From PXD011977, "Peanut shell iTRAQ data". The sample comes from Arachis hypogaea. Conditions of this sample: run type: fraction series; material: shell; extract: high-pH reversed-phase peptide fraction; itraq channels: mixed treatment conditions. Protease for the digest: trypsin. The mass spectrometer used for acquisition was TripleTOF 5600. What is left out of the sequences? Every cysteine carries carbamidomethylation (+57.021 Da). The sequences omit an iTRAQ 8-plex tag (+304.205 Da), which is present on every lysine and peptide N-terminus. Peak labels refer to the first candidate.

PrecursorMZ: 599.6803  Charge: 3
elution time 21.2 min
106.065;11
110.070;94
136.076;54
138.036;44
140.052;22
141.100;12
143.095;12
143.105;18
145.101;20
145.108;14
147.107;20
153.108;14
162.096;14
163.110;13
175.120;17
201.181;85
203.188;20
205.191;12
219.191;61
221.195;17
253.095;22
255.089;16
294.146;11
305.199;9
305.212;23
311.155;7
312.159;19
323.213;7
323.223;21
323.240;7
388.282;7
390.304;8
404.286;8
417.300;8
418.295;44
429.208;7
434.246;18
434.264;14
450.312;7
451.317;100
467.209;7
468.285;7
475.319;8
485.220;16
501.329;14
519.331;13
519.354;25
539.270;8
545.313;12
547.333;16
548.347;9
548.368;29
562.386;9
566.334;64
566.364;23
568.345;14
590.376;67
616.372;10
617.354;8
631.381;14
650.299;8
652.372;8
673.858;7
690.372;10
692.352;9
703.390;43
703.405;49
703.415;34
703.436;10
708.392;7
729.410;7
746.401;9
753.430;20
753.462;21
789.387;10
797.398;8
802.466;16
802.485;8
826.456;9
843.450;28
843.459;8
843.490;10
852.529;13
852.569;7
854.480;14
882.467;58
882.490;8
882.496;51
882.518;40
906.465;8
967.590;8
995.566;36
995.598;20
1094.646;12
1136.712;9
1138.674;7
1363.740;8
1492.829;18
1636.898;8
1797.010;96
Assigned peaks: 451.317 -> y_1, 110.070 -> H immonium, 590.376 -> b_3, 136.076 -> Y immonium, 703.405 -> y_3, 418.295 -> b_1, 995.566 -> b_6, 519.354 -> b_2, 305.212 -> intact tag, 753.430 -> b_4, 802.466 -> y_4, 501.329 -> b_2-H2O, 1094.646 -> b_7, 690.372 -> y_9 2+, 562.386 -> a_3, 882.490 -> b_5, 390.304 -> a_1, 673.858 -> b_9 2+
Call: LTAYELVHDK (very strong)
Theoretical neutral mass: 1796.0294 Da; Matched intensity: 29%; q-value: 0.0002; Stretches of unproven order: H8-D9